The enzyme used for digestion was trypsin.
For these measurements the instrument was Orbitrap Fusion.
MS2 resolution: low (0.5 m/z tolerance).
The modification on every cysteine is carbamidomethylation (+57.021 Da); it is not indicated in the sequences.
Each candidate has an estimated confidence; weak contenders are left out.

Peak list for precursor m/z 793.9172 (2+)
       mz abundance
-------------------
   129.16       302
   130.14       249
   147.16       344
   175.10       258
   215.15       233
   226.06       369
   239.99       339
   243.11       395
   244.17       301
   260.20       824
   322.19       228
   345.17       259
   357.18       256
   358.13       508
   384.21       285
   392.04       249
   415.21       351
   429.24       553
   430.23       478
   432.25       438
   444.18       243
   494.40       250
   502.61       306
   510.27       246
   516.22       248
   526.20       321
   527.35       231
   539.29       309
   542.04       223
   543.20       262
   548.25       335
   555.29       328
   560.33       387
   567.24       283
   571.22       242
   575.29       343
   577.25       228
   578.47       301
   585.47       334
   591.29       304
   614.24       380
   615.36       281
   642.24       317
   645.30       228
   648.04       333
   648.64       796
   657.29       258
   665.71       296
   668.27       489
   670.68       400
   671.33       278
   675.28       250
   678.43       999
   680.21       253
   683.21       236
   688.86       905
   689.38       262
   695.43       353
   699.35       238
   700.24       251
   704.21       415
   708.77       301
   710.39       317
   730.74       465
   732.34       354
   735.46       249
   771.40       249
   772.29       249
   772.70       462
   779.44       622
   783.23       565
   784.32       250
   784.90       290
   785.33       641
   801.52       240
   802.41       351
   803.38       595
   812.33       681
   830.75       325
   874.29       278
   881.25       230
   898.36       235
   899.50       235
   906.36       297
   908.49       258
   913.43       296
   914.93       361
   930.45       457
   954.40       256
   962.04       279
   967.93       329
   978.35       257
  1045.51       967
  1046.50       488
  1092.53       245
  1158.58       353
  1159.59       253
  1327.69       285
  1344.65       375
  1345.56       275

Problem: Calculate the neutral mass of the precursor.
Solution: In daltons, 1585.820, from (m/z − 1.00728) × 2.

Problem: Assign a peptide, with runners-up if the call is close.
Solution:
1. IEDAIDKLEQGDIK | 99%

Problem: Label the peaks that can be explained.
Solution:
| m/z | ion |
|---|---|
| 147.16 | y1 |
| 215.15 | a2 |
| 243.11 | b2 |
| 260.20 | y2 |
| 357.18 | y3-H2O |
| 358.13 | b3 |
| 429.24 | b4 |
| 432.25 | y4 |
| 543.20 | y5-NH3 |
| 560.33 | y5 |
| 657.29 | b6 |
| 671.33 | y6-H2O |
| 689.38 | y6 |
| 784.90 | precursor-H2O²⁺ |
| 802.41 | y7 |
| 898.36 | b8 |
| 913.43 | y8-NH3 |
| 930.45 | y8 |
| 1045.51 | y9 |
| 1046.50 | y9 M+1 |
| 1158.58 | y10 |
| 1159.59 | y10 M+1 |
| 1327.69 | b12 or y12-NH3 |
| 1344.65 | y12 |
| 1345.56 | y12 M+1 |